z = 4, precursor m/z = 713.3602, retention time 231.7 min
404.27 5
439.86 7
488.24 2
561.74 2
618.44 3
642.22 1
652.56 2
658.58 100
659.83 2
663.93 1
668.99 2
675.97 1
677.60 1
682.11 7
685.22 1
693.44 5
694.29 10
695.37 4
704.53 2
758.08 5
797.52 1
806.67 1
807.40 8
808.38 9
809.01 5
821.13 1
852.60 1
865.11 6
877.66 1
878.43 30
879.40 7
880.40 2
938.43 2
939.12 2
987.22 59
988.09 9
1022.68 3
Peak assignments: 693.44: y11²⁺, 808.38: y13²⁺, 865.11: y14²⁺, 938.43: y15²⁺, 658.58: y16³⁺, 1022.68: y17²⁺, 682.11: y17³⁺, 694.29: b4, 807.40: b5, 878.43: b6, 987.22: y16²⁺ or y7, 695.37: b4 13C, 879.40: b6 13C
Candidate sequences:
  (+229.16)-DFSDLAPFITEGLEVHFVEHYR (prob. 90%)
Monoisotopic mass: 2849.4227 Da
Bond coverage: 7 of 21
Protein: Lon protease homolog, mitochondrial (Lonp1, Q924S5)
Location: 909-930
Taxon: Rattus norvegicus

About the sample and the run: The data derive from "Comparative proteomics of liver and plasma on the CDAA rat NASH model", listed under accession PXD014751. Organism of origin: Rattus norvegicus. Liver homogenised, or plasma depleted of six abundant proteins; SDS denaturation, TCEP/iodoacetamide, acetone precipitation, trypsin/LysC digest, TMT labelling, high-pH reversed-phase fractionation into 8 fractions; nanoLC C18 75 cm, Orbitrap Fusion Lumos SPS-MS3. Enzymatic digestion was performed using trypsin. MS2 spectra: CID, acquired on Orbitrap Fusion Lumos. Fragment masses are of low resolution, good to about 0.5 m/z.